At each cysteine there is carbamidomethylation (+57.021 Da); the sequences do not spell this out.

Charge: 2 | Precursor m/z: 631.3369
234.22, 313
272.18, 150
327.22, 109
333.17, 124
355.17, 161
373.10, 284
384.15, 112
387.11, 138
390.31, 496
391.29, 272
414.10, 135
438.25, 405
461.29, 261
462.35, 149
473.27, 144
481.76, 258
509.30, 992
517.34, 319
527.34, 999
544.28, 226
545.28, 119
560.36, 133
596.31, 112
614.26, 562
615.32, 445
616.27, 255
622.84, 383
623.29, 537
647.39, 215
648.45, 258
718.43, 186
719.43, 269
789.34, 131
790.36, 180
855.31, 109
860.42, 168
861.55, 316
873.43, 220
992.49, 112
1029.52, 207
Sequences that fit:
  AATSAAAASVAGVSK - 99%
PTMs: none
Explained intensity: 29%
Bonds covered: 10 of 14
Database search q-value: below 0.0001
Organism: Prymnesium parvum
Residues the ladder does not order: A2-A5, S14-K15
Fragment annotation:
  234.22 y2 +SK
  333.17 y3 +V
  390.31 y4 +G
  461.29 y5 +A
  560.36 y6 +V
  647.39 y7 +S
  718.43 y8 +A
  789.34 y9 +A
  860.42 y10 +A
  596.31 y14^2+
  473.27 b6
  544.28 b7 +A
  384.15 b5-H2O
  623.29 p-NH3^2+

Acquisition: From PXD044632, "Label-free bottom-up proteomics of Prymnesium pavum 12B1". Source species: Prymnesium parvum. Recorded for this sample: strain: 12B1; material: lyophilized cell pellet; extract: tryptic peptides (urea/SDS lysate). The peptides come from proteins digested with trypsin. Recorded with CID fragmentation (instrument: Orbitrap Fusion). Fragment masses are of low resolution, good to about 0.5 m/z.